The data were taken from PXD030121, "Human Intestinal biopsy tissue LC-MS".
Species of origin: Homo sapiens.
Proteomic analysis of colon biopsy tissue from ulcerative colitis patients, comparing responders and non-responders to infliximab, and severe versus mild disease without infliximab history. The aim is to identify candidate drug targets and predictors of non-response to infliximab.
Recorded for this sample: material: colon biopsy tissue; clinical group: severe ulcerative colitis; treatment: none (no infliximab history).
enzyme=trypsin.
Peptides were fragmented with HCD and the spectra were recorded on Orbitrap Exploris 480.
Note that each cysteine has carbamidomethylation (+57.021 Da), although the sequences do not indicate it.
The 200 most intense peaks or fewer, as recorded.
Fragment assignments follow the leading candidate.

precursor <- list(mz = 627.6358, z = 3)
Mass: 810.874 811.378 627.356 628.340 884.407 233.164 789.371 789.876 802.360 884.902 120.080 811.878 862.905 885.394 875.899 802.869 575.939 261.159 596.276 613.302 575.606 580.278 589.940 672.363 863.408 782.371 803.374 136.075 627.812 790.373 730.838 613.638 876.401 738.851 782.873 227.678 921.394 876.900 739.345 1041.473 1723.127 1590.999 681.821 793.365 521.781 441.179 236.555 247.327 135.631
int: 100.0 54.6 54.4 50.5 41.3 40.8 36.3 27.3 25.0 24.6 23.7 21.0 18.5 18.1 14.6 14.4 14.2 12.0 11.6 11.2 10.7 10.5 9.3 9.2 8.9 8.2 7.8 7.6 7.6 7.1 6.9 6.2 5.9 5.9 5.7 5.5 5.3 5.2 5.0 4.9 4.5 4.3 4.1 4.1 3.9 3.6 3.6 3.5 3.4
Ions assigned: 580.278 y5, 921.394 y8, 596.276 y10 2+, 681.821 y11 2+, 738.851 y12 2+, 782.371 y13 2+, 810.874 y14 2+, 884.407 y15 2+, 589.940 y15 3+, 261.159 b2, 802.360 y14-NH3 2+, 875.899 y15-NH3 2+, 233.164 a2, 120.080 immonium F, 136.075 immonium Y, 782.873 y13 2+ 13C, 811.378 y14 2+ 13C, 811.878 y14 2+ 13C2, 876.401 y15-NH3 2+ 13C, 876.900 y15-NH3 2+ 13C2, 884.902 y15 2+ 13C
Assignment: IFGSNK[Carbamyl]NRPEDYQGGR, probability 90%
PTMs: carbamylation on K6
Precursor mass error: -3.7 ppm
Matched intensity: 55%
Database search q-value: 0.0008
Observed mass: 1879.886 Da
Order not shown by the fragments: N7-R8, P9-D11, Y12-R16